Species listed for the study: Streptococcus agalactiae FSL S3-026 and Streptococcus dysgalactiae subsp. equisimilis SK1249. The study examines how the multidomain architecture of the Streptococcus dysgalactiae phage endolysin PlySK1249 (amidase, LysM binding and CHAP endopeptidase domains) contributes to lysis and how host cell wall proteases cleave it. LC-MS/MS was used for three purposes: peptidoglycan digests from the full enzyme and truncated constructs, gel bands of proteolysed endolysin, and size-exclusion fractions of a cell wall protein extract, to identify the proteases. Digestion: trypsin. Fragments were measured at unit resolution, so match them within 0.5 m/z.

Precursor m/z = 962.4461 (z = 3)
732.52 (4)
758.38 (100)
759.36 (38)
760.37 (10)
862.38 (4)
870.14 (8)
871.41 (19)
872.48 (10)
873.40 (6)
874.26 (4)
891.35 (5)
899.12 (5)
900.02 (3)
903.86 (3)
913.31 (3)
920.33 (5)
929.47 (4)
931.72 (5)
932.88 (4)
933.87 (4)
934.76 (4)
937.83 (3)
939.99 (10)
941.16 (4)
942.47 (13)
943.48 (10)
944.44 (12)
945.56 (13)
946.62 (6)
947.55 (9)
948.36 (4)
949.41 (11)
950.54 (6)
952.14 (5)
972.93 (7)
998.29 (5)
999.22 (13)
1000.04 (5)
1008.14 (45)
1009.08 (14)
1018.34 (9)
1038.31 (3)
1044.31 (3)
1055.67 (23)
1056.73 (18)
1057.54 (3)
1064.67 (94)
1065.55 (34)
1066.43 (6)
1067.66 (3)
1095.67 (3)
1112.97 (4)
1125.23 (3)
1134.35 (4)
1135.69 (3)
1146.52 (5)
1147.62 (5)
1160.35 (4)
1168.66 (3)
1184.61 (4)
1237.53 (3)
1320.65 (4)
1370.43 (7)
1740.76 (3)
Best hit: STSNQTSGQSSGNSVEGMGFAIPSNDVVK (very likely)
Elemental formula: C117H189N35O48S
Monoisotopic mass: 2884.3145 Da
Precursor error: +0.7 ppm
Share of listed intensity explained: 58%
Bond coverage: 9 of 28
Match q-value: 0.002
Protein match: Serine protease (QP229_06205, A0AAW3HT93)
Peak identities: 732.52 [y14^2] | 758.38 [y7] | 759.36 [y7+i] | 870.14 [b18^2] | 871.41 [y8] | 872.48 [y8+i] | 891.35 [b9] | 942.47 [y9] | 945.56 [y19-H2O^2] | 999.22 [b21-H2O^2] | 1008.14 [b21^2] | 1055.67 [b22-H2O^2] | 1064.67 [b22^2] | 1112.97 [b23^2] | 1146.52 [y11] | 1184.61 [y24^2] | 1320.65 [b27^2]